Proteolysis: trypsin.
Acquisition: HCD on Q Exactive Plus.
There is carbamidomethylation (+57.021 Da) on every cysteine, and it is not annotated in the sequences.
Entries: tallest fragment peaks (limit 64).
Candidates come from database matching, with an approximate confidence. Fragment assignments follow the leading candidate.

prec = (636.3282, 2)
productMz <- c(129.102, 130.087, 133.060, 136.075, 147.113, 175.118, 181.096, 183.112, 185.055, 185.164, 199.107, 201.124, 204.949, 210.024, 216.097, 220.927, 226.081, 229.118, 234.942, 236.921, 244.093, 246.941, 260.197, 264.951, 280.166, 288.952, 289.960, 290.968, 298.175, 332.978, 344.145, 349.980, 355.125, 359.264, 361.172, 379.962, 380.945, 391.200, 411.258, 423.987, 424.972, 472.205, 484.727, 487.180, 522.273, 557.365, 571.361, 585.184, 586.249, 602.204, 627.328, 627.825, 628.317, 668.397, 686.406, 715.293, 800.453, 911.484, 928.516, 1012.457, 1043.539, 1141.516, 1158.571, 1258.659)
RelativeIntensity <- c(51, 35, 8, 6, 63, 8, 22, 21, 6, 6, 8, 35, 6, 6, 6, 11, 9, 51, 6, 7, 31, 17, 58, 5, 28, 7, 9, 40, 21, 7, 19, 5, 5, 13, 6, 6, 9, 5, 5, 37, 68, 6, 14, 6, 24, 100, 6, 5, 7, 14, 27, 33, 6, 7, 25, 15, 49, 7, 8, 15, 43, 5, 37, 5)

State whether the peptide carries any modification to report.
No reportable modification.

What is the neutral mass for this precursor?
1270.642 Da; that is (m/z − 1.00728) times 2.

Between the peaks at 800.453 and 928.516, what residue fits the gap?
Delta = 128.063; match: glutamine (Q) (residue mass 128.059).

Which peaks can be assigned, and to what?
557.365 -> y5, 147.113 -> y1, 260.197 -> y2, 129.102 -> y1-H2O, 229.118 -> b2, 800.453 -> y7, 1043.539 -> y9, 1158.571 -> y10, 130.087 -> y1-NH3, 201.124 -> a2, 627.825 -> parent-NH3 2+, 244.093 -> internal DQ, 280.166 -> internal PTV-H2O, 627.328 -> parent-H2O 2+, 686.406 -> y6, 522.273 -> y9 2+, 181.096 -> internal PT-H2O, 298.175 -> internal PTV, 344.145 -> b3, 1012.457 -> b9, 715.293 -> b6, 359.264 -> y3, 928.516 -> y8, 199.107 -> internal PT, 911.484 -> y8-NH3, 668.397 -> y6-H2O, 586.249 -> b5, 216.097 -> internal DQ-CO, 487.180 -> internal DQNE, 472.205 -> b4, 411.258 -> internal PTVI

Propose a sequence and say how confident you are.
IDDQNEPTVIK 0.99

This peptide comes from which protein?
EARP-interacting protein homolog (eipr1, Q86A97), residues 171 to 181.

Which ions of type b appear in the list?
b2, b3, b4, b5, b6 and b9.